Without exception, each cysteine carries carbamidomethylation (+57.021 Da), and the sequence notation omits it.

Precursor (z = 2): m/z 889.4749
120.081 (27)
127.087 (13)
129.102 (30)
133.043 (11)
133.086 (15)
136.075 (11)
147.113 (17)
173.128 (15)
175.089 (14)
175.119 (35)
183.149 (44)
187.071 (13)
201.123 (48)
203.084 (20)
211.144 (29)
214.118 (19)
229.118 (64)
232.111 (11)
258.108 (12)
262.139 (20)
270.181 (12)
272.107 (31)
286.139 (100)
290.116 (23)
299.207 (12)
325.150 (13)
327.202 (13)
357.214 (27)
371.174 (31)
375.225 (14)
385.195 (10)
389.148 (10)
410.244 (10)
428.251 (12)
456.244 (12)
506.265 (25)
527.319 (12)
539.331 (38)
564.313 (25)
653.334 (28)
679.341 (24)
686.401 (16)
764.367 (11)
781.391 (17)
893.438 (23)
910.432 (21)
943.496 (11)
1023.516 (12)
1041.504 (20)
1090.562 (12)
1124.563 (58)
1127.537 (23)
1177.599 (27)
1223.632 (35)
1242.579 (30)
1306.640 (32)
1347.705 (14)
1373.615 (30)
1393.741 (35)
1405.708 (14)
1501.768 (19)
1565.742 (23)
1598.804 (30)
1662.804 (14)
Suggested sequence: VEGVGLVTLEQFMLDK
Reliability: 99%
Modified residues: none | Chemical formula: C80H132N18O25S | Theoretical neutral mass: 1776.9332 Da | Explained intensity: 43% | Bond coverage: 13 of 15 | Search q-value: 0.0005 | Protein: Uncharacterized protein LOC118280563 (LOC118280563, A0A9R0E2F1) | Location: 1060-1075 | Neutral mass: 1776.935 Da | Stretches of unproven order: V1-E2, G5-L6
Peak assignments:
  286.139 b3
  229.118 b2
  1124.563 y9
  201.123 a2
  1393.741 y12
  1223.632 y10
  129.102 y1-18
  653.334 y5
  120.081 imm. F
  357.214 y3-18
  506.265 y4
  910.432 y7
  262.139 y2
  214.118 int GVG
  147.113 y1
  781.391 y6
  375.225 y3
  327.202 int GVGL
  270.181 int VGL
  1023.516 y8
  764.367 y6-17

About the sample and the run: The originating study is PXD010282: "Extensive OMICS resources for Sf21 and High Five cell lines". The study covers Spodoptera frugiperda and Trichoplusia ni. The sample: strain: Sf21; material: cells; extract: tryptic peptides, high pH reversed-phase prefractionated; method: MaxQuant Andromeda peak list, HCD FTMS. The digestion used trypsin. These are deconvoluted peaks, so an ion of higher charge, the precursor included, can appear at its 1+ m/z.